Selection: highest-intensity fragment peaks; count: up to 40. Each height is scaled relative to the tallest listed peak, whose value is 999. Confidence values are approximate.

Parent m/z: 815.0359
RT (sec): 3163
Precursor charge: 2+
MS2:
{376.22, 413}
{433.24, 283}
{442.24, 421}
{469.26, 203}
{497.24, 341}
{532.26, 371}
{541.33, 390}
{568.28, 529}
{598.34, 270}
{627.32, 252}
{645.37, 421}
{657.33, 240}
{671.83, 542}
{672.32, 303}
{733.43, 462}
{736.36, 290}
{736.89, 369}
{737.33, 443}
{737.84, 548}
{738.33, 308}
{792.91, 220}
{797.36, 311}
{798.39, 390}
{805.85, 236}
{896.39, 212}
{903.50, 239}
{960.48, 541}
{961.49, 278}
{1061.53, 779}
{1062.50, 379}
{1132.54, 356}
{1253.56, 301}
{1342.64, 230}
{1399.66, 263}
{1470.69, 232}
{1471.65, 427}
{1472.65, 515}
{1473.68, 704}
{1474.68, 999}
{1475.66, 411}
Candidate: [+229.1629]-GPLATGGIK[+229.1629]K[+229.1629] (secure, 99%)
Mods: a TMT 6/10/11-plex tag on the N-terminus, a TMT 6/10/11-plex tag on K9 and a TMT 6/10/11-plex tag on K10 | Chemical formula: C66[13C]12H136N15[15N]3O18 | Matched intensity: 39% | Measured neutral mass: 1628.057 Da | Order taken from the database: P2-L3, G7-I8
Ions assigned:
y(1): 376.22
y(2): 733.43
y(4): 903.50
y(5): 960.48
y(6): 1061.53
y(7): 1132.54
y(9): 1342.64
y(9)^2+: 671.83
b(3): 497.24
b(4): 568.28
b(8): 896.39
b(9)^2+: 627.32
a(3): 469.26
p-H2O^2+: 805.85
y(5) M+1: 961.49
y(6) M+1: 1062.50

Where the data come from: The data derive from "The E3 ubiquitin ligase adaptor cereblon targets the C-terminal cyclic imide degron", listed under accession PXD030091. Species in the dataset: Homo sapiens and Bos taurus. Sample details: strain: MM.1S; material: cells. Proteins were proteolysed with trypsin. Measured on Orbitrap Fusion Lumos (CID). Fragment masses are of low resolution, good to about 0.5 m/z.